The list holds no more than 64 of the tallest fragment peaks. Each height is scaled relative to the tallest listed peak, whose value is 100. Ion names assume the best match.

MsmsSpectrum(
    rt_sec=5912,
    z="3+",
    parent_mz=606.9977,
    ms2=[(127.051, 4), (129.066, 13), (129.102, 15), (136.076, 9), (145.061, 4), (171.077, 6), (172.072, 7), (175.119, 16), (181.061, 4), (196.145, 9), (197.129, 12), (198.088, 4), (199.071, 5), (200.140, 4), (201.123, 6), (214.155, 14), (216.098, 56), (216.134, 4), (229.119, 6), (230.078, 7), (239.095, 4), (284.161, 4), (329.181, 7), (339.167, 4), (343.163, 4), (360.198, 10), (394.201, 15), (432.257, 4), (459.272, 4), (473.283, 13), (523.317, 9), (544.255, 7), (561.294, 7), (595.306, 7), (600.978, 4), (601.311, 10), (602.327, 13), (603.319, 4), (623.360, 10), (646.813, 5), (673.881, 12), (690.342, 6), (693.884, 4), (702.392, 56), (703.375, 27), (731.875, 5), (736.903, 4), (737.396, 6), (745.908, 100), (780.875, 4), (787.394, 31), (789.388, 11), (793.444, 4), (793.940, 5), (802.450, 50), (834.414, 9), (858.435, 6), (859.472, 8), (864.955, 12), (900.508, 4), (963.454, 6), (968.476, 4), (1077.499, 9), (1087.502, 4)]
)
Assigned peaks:
  127.051 int(SG-H2O)
  136.076 imm. Y
  145.061 int(SG)
  175.119 y1
  198.088 b2-H2O
  199.071 b2-NH3
  201.123 int(LS)
  216.098 b2
  329.181 b3
  459.272 y7 2+
  523.317 y8 2+
  623.360 y10 2+
  673.881 y11 2+
  693.884 y12-NH3 2+
  702.392 y12 2+
  736.903 y13-H2O 2+
  737.396 y13-NH3 2+
  745.908 y13 2+
  793.444 y14-H2O 2+
  793.940 y14-NH3 2+
  802.450 y14 2+
  859.472 y15 2+
  900.508 y7-NH3
Candidates, best first:
1. TNLSGTAEKPRLNVYR (very strong, 99%)
Modifications: none
Chemical formula: C78H131N25O25
Calculated monoisotopic mass: 1817.9748 Da
Mass error: -1.9 ppm
Share of listed intensity explained: 53%
Bonds covered: 9 of 15
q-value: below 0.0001
Organism: Staphylococcus aureus
Measured neutral mass: 1817.971 Da
Stretches of unproven order: A7-E8, P10-Y15

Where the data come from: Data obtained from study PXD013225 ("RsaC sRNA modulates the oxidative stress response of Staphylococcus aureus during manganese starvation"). The specimen is from Staphylococcus aureus. Sample conditions: material: cytoplasmic proteins; method: label-free nanoLC-MS/MS. Enzymatic digestion was performed using trypsin.